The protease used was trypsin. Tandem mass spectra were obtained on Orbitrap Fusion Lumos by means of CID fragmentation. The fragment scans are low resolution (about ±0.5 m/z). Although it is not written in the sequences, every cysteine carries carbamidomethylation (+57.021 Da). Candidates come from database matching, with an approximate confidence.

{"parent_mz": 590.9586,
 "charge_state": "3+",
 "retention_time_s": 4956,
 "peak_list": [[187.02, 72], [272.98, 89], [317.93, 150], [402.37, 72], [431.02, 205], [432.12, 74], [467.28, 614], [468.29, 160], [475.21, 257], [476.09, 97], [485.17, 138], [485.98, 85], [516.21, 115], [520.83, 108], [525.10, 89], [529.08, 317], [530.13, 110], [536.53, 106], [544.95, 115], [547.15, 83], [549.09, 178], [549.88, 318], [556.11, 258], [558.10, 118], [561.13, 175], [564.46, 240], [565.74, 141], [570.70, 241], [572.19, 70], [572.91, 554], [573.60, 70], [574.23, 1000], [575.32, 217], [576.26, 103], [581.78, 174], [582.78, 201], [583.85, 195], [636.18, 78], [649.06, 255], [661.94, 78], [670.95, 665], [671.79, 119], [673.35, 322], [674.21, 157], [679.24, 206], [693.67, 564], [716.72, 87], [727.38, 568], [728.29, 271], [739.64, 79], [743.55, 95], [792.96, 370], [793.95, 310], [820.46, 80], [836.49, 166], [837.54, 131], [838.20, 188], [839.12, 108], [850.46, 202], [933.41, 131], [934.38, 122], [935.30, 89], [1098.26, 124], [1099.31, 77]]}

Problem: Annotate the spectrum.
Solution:
574.23	y5
670.95	y11^2
467.28	y8^2
727.38	y12^2
792.96	y13^2
673.35	y6
549.88	b9^2
475.21	y4
575.32	y5 13C
431.02	b4
838.20	b7
836.49	y7
674.21	y6 13C
317.93	b3
933.41	y8
1098.26	b9
839.12	b7 13C
476.09	y4 13C
739.64	b13-H2O^2
661.94	y11-H2O^2
1099.31	b9 13C
432.12	b4 13C
187.02	b2

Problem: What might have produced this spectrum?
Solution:
1) DAMIEDYPYVVSIQK 0.99

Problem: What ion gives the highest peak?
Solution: For m/z 574.23, the assignment is y5: the last 5 residues (VSIQK), charge 1+.

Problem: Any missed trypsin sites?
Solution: Missed sites: 0.

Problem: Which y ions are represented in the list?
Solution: y4, y5, y6, y7, y8, y11, y12 and y13.